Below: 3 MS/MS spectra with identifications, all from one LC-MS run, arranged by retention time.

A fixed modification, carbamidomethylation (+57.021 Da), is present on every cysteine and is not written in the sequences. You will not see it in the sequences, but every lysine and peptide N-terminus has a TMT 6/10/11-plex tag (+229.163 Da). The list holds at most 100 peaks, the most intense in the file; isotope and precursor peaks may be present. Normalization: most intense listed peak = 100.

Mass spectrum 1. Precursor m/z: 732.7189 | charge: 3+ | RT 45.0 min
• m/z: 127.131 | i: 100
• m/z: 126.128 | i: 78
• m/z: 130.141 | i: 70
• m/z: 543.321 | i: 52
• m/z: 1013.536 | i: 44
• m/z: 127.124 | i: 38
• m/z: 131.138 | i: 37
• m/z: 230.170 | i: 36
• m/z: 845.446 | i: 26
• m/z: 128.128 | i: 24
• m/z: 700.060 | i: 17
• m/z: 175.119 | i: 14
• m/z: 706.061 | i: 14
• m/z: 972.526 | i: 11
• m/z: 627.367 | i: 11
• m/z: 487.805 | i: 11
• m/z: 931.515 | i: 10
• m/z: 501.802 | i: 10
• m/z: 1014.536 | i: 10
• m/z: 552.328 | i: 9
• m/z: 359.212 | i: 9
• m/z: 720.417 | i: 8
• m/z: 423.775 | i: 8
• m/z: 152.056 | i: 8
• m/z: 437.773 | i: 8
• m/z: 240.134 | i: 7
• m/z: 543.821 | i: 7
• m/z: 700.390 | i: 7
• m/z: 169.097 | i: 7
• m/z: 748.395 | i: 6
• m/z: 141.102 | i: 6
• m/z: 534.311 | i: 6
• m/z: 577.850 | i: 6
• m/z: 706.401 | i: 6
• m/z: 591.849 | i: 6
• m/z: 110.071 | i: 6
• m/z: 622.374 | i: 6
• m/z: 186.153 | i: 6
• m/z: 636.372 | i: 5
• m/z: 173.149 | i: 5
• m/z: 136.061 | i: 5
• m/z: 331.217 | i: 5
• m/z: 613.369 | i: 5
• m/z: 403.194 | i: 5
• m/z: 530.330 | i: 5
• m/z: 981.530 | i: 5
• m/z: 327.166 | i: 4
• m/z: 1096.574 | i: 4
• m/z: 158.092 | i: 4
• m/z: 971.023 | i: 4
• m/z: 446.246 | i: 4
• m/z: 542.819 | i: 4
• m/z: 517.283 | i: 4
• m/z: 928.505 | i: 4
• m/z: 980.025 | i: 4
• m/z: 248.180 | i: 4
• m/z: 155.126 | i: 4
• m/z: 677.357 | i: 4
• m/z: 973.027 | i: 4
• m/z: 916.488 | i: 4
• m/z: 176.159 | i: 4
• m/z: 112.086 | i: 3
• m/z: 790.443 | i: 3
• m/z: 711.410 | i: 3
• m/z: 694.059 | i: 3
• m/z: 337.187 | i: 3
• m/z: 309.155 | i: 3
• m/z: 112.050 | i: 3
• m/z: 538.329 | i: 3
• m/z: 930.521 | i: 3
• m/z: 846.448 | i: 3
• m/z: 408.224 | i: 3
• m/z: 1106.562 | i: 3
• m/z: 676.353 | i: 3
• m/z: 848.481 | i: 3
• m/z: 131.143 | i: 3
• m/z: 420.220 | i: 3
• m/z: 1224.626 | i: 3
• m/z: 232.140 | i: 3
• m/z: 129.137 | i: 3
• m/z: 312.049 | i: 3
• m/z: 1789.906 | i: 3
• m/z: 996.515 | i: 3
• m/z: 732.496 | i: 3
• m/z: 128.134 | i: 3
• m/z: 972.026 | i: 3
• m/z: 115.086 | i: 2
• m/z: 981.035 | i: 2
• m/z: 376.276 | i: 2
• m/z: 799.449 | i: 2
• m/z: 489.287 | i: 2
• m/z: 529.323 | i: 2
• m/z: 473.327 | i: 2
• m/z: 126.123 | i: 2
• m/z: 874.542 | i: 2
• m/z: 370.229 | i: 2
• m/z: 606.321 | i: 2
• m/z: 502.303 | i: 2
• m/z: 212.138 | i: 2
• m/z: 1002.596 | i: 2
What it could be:
#1 ESAKQT[Phospho]PAPAASVTGSR (prob. 0.99)
Assignments: 175.12 [y1]; 420.22 [y4]; 606.32 [y6]; 677.36 [y7]; 748.40 [y8]; 845.45 [y9]; 916.49 [y10]; 1013.54 [y11]; 359.21 [b1]; 446.25 [b2]; 517.28 [b3]; 874.54 [b4]; 437.77 [b4++]; 1002.60 [b5]; 501.80 [b5++]; 676.35 [b8++]; 158.09 [y1-NH3]; 403.19 [y4-NH3]; 996.52 [y11-NH3]; 1096.57 [y12-H3PO4]; 1224.63 [y13-H3PO4]; 543.32 [b6-H3PO4++]; 591.85 [b7-H3PO4++]; 627.37 [b8-H3PO4++]; 711.41 [b10-H3PO4++]; 790.44 [b12-H3PO4++]; 331.22 [a1]; 489.29 [a3]; 700.06 [prec-H3PO4+++]; 141.10 [int PA-CO]; 169.10 [int PA]; 240.13 [int APA]; 327.17 [int PAAS]; 337.19 [int PAPA]; 408.22 [int PAPAA]; 112.09 [immonium R-NH3]; 230.17 [intact tag]; 126.12 [reporter ion]; 126.13 [reporter ion]; 127.12 [reporter ion]; 127.13 [reporter ion]; 128.13 [reporter ion]; 128.13 [reporter ion]; 129.14 [reporter ion]; 130.14 [reporter ion]; 131.14 [reporter ion]; 131.14 [reporter ion]; 502.30 [b5++ isotope]; 543.82 [b6-H3PO4++ isotope]; 700.39 [prec-H3PO4+++ isotope]; 846.45 [y9 isotope]; 1014.54 [y11 isotope]

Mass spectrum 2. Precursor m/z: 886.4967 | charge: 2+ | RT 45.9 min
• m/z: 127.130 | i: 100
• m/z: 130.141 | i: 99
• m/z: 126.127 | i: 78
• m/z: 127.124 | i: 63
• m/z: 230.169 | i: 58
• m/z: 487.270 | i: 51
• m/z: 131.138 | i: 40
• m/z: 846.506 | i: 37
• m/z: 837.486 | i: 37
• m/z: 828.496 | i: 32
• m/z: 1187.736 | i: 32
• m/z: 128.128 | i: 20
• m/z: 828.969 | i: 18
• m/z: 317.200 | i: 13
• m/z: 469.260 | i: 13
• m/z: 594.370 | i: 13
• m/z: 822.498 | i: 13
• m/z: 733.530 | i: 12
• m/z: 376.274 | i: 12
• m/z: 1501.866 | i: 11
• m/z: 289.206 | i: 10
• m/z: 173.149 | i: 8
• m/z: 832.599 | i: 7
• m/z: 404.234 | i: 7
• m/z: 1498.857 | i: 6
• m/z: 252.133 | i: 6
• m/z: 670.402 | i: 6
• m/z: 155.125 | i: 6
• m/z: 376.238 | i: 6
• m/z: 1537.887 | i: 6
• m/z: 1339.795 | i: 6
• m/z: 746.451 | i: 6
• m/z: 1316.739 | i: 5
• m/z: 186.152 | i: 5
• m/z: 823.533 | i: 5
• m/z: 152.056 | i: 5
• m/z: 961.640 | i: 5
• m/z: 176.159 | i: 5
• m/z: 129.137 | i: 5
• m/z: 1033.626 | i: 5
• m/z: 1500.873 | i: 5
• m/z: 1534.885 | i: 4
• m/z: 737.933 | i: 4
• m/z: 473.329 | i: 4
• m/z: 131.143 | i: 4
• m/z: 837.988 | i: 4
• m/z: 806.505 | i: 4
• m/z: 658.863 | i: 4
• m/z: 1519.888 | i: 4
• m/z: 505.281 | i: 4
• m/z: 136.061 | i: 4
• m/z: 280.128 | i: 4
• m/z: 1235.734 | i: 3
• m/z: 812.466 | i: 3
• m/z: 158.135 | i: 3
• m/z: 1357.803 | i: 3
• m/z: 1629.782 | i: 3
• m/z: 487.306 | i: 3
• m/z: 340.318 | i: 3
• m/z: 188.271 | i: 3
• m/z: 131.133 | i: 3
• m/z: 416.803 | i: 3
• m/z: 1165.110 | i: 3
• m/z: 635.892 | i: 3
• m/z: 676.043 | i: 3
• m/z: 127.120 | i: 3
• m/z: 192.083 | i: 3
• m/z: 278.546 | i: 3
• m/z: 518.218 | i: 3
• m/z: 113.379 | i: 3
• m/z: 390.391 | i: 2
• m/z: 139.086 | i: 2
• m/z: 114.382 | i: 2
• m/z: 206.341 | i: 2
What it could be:
#1 SST[Phospho]PEEVKK (prob. 0.99)
Assignments: 376.27 [y1]; 733.53 [y2]; 832.60 [y3]; 961.64 [y4]; 1187.74 [y6]; 594.37 [y6++]; 317.20 [b1]; 404.23 [b2]; 635.89 [y7-H3PO4++]; 1357.80 [y8-H3PO4]; 487.27 [b3-H3PO4]; 289.21 [a1]; 376.24 [a2]; 812.47 [int PEEVK]; 230.17 [intact tag]; 126.13 [reporter ion]; 127.12 [reporter ion]; 127.12 [reporter ion]; 127.13 [reporter ion]; 128.13 [reporter ion]; 129.14 [reporter ion]; 130.14 [reporter ion]; 131.13 [reporter ion]; 131.14 [reporter ion]; 131.14 [reporter ion]

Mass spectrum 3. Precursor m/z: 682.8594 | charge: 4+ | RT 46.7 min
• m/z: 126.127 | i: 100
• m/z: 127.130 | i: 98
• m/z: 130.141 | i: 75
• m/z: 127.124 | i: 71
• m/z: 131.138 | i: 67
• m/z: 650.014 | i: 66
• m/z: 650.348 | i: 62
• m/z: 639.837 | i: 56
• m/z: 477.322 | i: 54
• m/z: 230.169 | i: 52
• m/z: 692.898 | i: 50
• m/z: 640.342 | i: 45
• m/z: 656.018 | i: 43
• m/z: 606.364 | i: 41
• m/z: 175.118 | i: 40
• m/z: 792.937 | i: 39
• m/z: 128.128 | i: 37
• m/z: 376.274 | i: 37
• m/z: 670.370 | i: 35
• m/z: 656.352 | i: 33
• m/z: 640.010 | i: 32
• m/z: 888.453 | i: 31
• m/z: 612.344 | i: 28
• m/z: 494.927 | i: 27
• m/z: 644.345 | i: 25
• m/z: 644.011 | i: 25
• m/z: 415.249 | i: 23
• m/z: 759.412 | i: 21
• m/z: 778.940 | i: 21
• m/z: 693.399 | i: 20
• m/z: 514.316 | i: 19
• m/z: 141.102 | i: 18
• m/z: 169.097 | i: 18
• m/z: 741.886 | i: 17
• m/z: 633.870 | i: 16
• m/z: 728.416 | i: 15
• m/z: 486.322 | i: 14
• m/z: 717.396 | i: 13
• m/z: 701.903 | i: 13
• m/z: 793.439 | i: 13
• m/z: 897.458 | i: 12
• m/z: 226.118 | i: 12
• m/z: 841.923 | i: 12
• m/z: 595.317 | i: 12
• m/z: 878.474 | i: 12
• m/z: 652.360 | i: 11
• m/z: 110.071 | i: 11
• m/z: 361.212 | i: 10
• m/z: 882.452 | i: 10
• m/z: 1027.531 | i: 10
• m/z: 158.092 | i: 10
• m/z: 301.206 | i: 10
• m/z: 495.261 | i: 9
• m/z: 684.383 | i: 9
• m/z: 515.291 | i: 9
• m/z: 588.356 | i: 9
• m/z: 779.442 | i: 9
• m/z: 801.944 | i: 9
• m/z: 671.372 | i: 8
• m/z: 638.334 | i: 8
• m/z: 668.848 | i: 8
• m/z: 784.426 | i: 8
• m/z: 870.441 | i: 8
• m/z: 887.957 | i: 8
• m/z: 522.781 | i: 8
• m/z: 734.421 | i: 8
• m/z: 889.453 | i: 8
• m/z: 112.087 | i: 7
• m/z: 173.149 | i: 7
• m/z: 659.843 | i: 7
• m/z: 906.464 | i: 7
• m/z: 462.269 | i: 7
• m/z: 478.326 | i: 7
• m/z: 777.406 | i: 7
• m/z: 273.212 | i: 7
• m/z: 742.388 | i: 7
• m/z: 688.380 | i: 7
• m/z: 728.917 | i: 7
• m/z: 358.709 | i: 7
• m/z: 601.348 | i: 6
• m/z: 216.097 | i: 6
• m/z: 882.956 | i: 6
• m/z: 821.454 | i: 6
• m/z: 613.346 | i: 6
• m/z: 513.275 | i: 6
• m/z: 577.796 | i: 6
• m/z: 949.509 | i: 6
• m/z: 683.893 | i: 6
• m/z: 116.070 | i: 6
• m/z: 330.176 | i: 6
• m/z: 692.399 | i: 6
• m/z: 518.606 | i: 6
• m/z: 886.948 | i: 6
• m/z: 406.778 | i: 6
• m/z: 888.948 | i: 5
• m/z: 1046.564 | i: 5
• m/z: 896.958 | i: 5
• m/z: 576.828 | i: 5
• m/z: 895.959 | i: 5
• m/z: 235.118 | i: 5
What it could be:
#1 KRS[Phospho]ELSQDAEPAGSQETK (prob. 0.98)
Assignments: 376.27 [y1]; 477.32 [y2]; 606.36 [y3]; 734.42 [y4]; 821.45 [y5]; 878.47 [y6]; 949.51 [y7]; 1046.56 [y8]; 576.83 [b5++]; 741.89 [b8++]; 494.93 [b8+++]; 777.41 [b9++]; 518.61 [b9+++]; 841.92 [b10++]; 588.36 [y3-H2O]; 717.40 [y4-NH3]; 358.71 [y4-H2O++]; 406.78 [b3-H3PO4++]; 692.90 [b8-H3PO4++]; 728.42 [b9-H3PO4++]; 792.94 [b10-H3PO4++]; 216.10 [int AGS]; 226.12 [int PAG]; 112.09 [immonium R-NH3]; 230.17 [intact tag]; 126.13 [reporter ion]; 127.12 [reporter ion]; 127.13 [reporter ion]; 128.13 [reporter ion]; 130.14 [reporter ion]; 131.14 [reporter ion]; 478.33 [y2 isotope]; 495.26 [b8+++ isotope]; 693.40 [b8-H3PO4++ isotope]; 728.92 [b9-H3PO4++ isotope]; 742.39 [b8++ isotope]; 793.44 [b10-H3PO4++ isotope]

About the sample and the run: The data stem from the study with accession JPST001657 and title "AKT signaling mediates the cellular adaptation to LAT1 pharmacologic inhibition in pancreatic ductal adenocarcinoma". The analysed material came from Homo sapiens. Cell lysates digested, labelled with tandem mass tags, phosphopeptides enriched by immobilized metal affinity chromatography (stepwise elution fractions); LC-MS/MS on a Q Exactive with MS2-based TMT quantitation. The protein sample was treated with trypsin for digestion. Instrument for these spectra: Q Exactive.